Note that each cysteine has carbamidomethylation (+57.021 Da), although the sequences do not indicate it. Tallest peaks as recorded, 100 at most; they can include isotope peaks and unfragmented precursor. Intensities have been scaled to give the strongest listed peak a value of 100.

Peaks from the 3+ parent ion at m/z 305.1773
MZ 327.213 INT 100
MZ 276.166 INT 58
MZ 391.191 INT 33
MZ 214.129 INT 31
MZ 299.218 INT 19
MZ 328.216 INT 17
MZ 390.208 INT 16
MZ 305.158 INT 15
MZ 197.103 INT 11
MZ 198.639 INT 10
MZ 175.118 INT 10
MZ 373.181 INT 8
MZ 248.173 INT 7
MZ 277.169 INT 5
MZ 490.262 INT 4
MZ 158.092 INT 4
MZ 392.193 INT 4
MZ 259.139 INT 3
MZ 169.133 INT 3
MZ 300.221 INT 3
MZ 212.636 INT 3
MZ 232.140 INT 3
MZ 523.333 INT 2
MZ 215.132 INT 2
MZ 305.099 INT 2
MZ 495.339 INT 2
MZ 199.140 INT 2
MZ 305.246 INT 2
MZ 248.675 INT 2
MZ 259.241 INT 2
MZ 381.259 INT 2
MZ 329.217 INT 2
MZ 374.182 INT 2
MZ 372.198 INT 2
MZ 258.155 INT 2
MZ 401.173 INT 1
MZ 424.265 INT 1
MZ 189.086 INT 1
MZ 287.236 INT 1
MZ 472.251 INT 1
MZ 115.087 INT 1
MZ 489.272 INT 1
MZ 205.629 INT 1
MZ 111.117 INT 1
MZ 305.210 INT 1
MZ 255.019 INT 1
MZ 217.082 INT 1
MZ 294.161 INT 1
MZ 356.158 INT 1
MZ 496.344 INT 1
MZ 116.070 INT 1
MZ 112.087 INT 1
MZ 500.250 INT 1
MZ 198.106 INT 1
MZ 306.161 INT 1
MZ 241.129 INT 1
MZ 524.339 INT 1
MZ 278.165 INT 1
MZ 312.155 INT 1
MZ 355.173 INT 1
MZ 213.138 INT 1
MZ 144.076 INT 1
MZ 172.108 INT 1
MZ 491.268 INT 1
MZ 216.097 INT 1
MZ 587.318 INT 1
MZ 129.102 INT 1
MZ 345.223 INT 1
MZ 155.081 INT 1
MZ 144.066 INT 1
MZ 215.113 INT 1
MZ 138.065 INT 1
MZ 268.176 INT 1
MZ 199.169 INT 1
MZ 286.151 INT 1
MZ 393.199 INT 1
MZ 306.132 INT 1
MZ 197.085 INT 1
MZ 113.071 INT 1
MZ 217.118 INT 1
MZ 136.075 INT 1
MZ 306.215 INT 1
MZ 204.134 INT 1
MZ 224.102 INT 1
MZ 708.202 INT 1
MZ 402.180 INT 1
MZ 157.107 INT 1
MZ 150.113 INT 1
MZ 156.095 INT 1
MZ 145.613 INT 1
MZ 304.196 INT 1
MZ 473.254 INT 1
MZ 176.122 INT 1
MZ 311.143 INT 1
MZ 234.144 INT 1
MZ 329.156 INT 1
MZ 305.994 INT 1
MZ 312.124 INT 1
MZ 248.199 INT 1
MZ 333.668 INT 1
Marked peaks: 175.118 [y1], 276.166 [y2], 391.191 [y3], 490.262 [y4], 587.318 [y5], 294.161 [y5++], 214.129 [b2], 327.213 [b3], 424.265 [b4], 212.636 [b4++], 523.333 [b5], 157.107 [y1-H2O], 158.092 [y1-NH3], 258.155 [y2-H2O], 259.139 [y2-NH3], 373.181 [y3-H2O], 472.251 [y4-H2O], 197.103 [b2-NH3], 299.218 [a3], 495.339 [a5], 189.086 [int(N[+0.9840]T-CO)], 217.082 [int(N[+0.9840]T)], 312.155 [int(PVN[+0.9840])], 112.087 [immonium R-NH3], 176.122 [y1 isotope], 198.106 [b2-NH3 isotope], 213.138 [b4++ isotope], 215.132 [b2 isotope], 277.169 [y2 isotope], 300.221 [a3 isotope], 328.216 [b3 isotope], 329.217 [b3 2nd isotope], 374.182 [y3-H2O isotope], 392.193 [y3 isotope], 393.199 [y3 2nd isotope], 473.254 [y4-H2O isotope], 491.268 [y4 isotope], 496.344 [a5 isotope], 524.339 [b5 isotope]
First choice: GRIPVN[+0.9840]TR [high]
Modified residues: deamidation on N6 | Elemental formula: C38H68N14O12 | Mass error: -4.4 ppm | Explained intensity: 78% | Protein: Dihydrolipoyl dehydrogenase, mitochondrial (DLD, P09622) | Protein positions: 335-342 | Organism: Homo sapiens | Precursor neutral mass: 912.510 Da | Order taken from the database: G1-R2

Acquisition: Species sampled: Homo sapiens. Proteins were digested with trypsin. The experiment used HCD for fragmentation.